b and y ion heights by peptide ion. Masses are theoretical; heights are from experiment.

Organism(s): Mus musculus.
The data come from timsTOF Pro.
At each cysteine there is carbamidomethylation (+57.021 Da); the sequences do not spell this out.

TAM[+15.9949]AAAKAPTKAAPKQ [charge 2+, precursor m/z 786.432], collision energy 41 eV
320.127 28 b3
372.224 100 y3
391.165 40 b4
443.261 20 y4
462.202 49 b5
514.298 52 y5
533.239 34 b6
642.393 5 y6
661.334 20 b7
732.371 23 b8
743.441 40 y7
829.424 16 b9
840.494 52 y8
911.531 54 y9
930.471 4 b10
1039.626 14 y10
1058.566 31 b11

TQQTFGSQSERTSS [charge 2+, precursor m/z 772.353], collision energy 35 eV
358.172 30 b3
450.231 53 y4
579.273 100 y5
663.310 87 b6
666.305 46 y6
750.342 67 b7
881.396 11 y8
938.417 51 y9
1085.486 49 y10

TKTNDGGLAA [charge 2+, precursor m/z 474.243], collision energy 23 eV
445.241 38 b4
560.267 28 b5
617.289 32 y7
674.310 100 b7
718.337 30 y8
787.394 78 b8
846.432 6 y9
858.432 42 b9

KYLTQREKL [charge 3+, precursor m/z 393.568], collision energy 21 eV
387.727 62 y6++
389.239 45 y3
405.250 44 b3
444.269 69 y7++
524.301 44 b8++
525.801 100 y8++
545.341 30 y4
673.399 30 y5
774.447 44 y6
790.457 39 b6
887.531 39 y7
919.500 31 b7

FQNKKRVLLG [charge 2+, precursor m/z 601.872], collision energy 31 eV
390.177 11 b3
401.276 48 y4
685.472 53 y6
813.567 28 y7
901.537 86 b7
927.610 100 y8

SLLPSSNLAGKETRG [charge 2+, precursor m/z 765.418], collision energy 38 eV
314.207 59 b3
333.188 34 y3
411.260 83 b4
462.231 67 y4
498.292 77 b5
647.347 69 y6
699.367 68 b7
718.384 70 y7
812.451 47 b8
831.468 100 y8
883.488 9 b9
945.511 10 y9
1032.543 13 y10
1068.605 28 b11

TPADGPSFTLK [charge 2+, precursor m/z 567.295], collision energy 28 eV
361.245 47 y3
385.172 83 b4
442.193 43 b5
508.313 59 y4
595.345 37 y5
692.398 74 y6
749.419 100 y7
773.346 9 b8
864.446 61 y8
874.394 34 b9
935.483 48 y9
987.478 52 b10
1032.536 43 y10

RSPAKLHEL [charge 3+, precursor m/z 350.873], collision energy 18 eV
327.208 38 b6++
341.193 23 b3
395.738 100 b7++
398.203 26 y3
412.230 83 b4
460.259 75 b8++
511.287 44 y4
540.325 33 b5
639.382 40 y5
653.409 22 b6
710.420 31 y6
807.472 25 y7
894.504 24 y8

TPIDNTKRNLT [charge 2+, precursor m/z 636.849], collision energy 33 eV
312.192 74 b3
427.219 77 b4
503.294 37 y4
541.262 65 b5
631.389 76 y5
642.309 57 b6
732.436 100 y6
770.404 56 b7
846.479 73 y7
926.505 11 b8
961.506 51 y8
1074.590 83 y9

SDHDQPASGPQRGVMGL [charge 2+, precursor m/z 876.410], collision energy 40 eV
455.152 55 b4
583.211 100 b5
632.355 30 y6
751.301 41 b7
1001.520 39 y10
1072.557 33 y11

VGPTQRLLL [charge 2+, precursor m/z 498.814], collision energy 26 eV
355.198 12 b4
483.256 37 b5
514.371 23 y4
639.357 31 b6
642.430 50 y5
743.477 100 y6
752.441 44 b7
840.530 81 y7
865.525 19 b8
897.552 70 y8